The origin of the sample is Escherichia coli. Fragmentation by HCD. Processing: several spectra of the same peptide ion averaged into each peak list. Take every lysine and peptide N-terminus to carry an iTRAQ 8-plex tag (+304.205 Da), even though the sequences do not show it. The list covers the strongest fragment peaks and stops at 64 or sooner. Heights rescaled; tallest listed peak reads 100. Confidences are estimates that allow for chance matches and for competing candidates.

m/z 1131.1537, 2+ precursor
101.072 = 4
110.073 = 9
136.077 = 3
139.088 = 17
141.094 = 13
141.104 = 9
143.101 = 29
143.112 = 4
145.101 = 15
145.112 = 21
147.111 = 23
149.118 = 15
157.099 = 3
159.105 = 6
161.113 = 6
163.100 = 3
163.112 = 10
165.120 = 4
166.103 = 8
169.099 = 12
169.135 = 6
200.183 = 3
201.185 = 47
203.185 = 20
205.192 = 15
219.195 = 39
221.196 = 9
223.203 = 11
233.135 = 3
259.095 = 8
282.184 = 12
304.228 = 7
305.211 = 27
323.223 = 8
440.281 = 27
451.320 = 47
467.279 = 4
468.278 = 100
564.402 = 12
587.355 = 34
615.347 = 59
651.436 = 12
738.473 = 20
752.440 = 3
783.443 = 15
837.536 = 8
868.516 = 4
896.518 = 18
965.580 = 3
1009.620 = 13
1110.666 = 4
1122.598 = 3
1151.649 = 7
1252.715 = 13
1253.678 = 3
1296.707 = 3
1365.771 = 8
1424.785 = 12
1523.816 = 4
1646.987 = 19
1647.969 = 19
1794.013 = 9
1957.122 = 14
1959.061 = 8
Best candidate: YFPALLTGEQVSSLK
Probability correct: 99%
Alternative assignments: -
Modifications: only the fixed ones
Chemical formula: C91[13C]14H169N23[15N]2O29
Monoisotopic mass: 2260.2928 Da
Backbone bonds with an ion: 12 of 14
Taxon: Escherichia coli
Peak assignments:
101.072 = 4 imm(Q)
110.073 = 9 none
136.077 = 3 imm(Y)
139.088 = 17 none
141.094 = 13 none
141.104 = 9 internal PA-CO
143.101 = 29 none
143.112 = 4 none
145.101 = 15 none
145.112 = 21 none
147.111 = 23 none
149.118 = 15 none
157.099 = 3 none
159.105 = 6 none
161.113 = 6 none
163.100 = 3 none
163.112 = 10 none
165.120 = 4 none
166.103 = 8 none
169.099 = 12 internal PA
169.135 = 6 none
200.183 = 3 none
201.185 = 47 none
203.185 = 20 none
205.192 = 15 none
219.195 = 39 none
221.196 = 9 none
223.203 = 11 none
233.135 = 3 none
259.095 = 8 none
282.184 = 12 internal PAL
304.228 = 7 none
305.211 = 27 whole tag
323.223 = 8 none
440.281 = 27 a1
451.320 = 47 y1
467.279 = 4 none
468.278 = 100 b1
564.402 = 12 y2
587.355 = 34 a2
615.347 = 59 b2
651.436 = 12 y3
738.473 = 20 y4
752.440 = 3 none
783.443 = 15 b4
837.536 = 8 y5
868.516 = 4 a5
896.518 = 18 b5
965.580 = 3 y6
1009.620 = 13 b6
1110.666 = 4 b7
1122.598 = 3 p-NH3²⁺
1151.649 = 7 y8
1252.715 = 13 y9
1253.678 = 3 none
1296.707 = 3 b9
1365.771 = 8 y10
1424.785 = 12 b10
1523.816 = 4 b11
1646.987 = 19 y13
1647.969 = 19 y13 iso1
1794.013 = 9 y14
1957.122 = 14 none
1959.061 = 8 none